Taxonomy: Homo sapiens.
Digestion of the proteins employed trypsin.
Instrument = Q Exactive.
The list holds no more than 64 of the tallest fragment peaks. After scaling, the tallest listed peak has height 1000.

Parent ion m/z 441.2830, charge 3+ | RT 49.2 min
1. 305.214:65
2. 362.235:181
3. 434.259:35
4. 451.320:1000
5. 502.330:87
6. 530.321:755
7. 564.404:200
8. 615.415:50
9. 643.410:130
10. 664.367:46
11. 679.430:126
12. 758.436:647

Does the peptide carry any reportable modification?
Yes, the peptide is modified: a TMTpro tag on the N-terminus and a TMTpro tag on K7.

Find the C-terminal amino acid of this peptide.
K (lysine).

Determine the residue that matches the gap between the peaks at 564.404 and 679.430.
The observed gap, 115.026, agrees with the residue mass of aspartate (D), 115.027.

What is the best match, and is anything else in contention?
(tmtpro)-GPALDIK(tmtpro) - 0.99

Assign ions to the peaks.
y_1+ (451.320), b_3+ (530.321), b_5+ (758.436), y_2+ (564.404), b_1+ (362.235), b_4+ (643.410), y_3+ (679.430), a_3+ (502.330), intact tag (305.214), a_4+ (615.415)

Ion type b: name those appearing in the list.
b1, b3, b4 and b5.